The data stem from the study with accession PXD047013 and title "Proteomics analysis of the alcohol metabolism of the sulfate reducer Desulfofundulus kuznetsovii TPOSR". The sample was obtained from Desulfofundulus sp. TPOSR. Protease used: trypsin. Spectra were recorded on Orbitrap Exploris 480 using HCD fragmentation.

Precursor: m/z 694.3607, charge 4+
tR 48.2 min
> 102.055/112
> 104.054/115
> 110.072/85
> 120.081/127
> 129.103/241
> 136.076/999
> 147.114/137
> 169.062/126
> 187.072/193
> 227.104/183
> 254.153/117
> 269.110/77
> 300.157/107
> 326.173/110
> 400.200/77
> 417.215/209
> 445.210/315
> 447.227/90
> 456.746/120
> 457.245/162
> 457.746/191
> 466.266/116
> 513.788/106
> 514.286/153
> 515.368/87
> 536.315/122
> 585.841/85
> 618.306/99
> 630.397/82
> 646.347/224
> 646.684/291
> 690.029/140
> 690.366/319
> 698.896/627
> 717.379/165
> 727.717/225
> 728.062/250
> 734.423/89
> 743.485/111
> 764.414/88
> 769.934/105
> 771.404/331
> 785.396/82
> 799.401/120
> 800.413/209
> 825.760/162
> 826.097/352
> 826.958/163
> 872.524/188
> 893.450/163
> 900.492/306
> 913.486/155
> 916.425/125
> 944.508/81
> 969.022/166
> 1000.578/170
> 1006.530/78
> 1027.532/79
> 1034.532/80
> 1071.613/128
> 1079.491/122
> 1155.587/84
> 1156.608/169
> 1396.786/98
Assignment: EGLYMIMHFNAAPEVAQELDRVLK
Conf.: firm
Could also be: nothing close
Modified residues: none
Mass error: +7.4 ppm
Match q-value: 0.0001
Protein: Small ribosomal subunit protein bS6 (rpsF, A0A1M6D3X8)
Position in protein: 57-80
Precursor neutral mass: 2773.414 Da
Residues whose order the peaks leave open: E1-G2, P13-E14, R21-L23
Ion assignments: 102.055 -> a(1); 104.054 -> imm M; 110.072 -> imm H; 120.081 -> imm F; 129.103 -> y(1)-18; 136.076 -> imm Y; 147.114 -> y(1); 169.062 -> b(2)-18; 187.072 -> b(2); 227.104 -> internal PE; 269.110 -> internal MH; 300.157 -> b(3); 326.173 -> internal PEV; 445.210 -> b(4)-18; 466.266 -> y(12)^3; 515.368 -> y(4); 536.315 -> y(9)^2; 585.841 -> y(10)^2; 630.397 -> y(5); 646.347 -> y(17)^3; 646.684 -> y(17)^3 13C; 690.029 -> y(18)^3; 690.366 -> y(18)^3 13C; 698.896 -> y(12)^2; 727.717 -> y(19)^3; 734.423 -> y(13)^2; 743.485 -> y(6); 769.934 -> y(14)^2; 771.404 -> y(20)^3; 825.760 -> y(21)^3; 826.097 -> y(21)^3 13C; 826.958 -> y(15)^2; 872.524 -> y(7); 900.492 -> y(16)^2; 969.022 -> y(17)^2; 1000.578 -> y(8); 1034.532 -> y(18)^2; 1071.613 -> y(9); 1156.608 -> y(20)^2; 1396.786 -> y(12)
Likely also present: RPEPNVAEIMNIVGDIEGK, charge 3, m/z 694.36; its peaks: 717.379 -> y(7); 764.414 -> b(7); 893.450 -> b(8); 944.508 -> y(9); 1006.530 -> b(9)